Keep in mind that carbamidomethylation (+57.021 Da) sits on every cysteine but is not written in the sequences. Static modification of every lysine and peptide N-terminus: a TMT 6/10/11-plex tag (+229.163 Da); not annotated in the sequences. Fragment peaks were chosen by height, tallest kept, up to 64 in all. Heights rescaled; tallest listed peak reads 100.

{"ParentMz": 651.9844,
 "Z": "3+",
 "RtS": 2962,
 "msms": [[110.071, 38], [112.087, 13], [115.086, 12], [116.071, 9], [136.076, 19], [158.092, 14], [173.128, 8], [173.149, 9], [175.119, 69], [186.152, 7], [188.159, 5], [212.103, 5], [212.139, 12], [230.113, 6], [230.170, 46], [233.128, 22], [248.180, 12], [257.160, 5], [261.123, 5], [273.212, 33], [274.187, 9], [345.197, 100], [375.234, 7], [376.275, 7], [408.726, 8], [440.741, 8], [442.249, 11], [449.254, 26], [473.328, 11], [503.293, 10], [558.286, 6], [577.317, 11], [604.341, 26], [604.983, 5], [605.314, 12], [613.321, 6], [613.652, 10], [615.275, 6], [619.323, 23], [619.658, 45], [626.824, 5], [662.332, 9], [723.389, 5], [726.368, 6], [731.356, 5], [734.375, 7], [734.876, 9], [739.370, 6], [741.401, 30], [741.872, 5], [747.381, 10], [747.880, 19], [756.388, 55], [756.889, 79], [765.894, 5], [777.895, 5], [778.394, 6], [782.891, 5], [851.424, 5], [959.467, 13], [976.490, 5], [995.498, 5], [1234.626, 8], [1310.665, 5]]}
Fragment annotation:
  110.071 imm H
  112.087 imm R-NH3
  136.076 imm Y
  158.092 y1-NH3
  175.119 y1
  212.103 internal TQ-H2O
  230.113 internal TQ
  230.170 whole tag
  233.128 internal PY-CO
  257.160 y2-NH3
  261.123 internal PY
  274.187 y2
  345.197 b1
  375.234 y3
  440.741 y7-NH3^2
  442.249 b2
  449.254 y7^2
  503.293 y4
  558.286 b8-H3PO4^2
  577.317 a3
  604.341 y5
  605.314 b3
  619.323 prec-H3PO4^3
  619.658 prec-H3PO4^3 M+1
  662.332 b4
  723.389 y6-H2O
  731.356 b5-H3PO4
  741.401 y6
  756.388 y13-H3PO4^2
  756.889 y13-H3PO4^2 M+1
  959.467 b7-H3PO4
  995.498 y8-NH3
Top hit: DPYGS(ph)LDRHTQTVR (prob. 0.99)
PTMs: phosphorylation on S5 | Molecular formula: C77[13C]4H130N24[15N]O29P | Backbone bonds with an ion: 11 of 13 | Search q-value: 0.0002 | Protein's organism: Homo sapiens | Neutral mass: 1952.931 Da | Order taken from the database: S5-D7

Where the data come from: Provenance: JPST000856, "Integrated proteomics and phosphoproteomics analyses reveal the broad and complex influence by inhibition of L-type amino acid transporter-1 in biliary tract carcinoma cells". The specimen is from Homo sapiens. Sample details: strain: HuCCT1; material: biliary tract cancer cells; extract: IMAC phosphopeptide enrichment. Protease: trypsin. Source instrument: Q Exactive.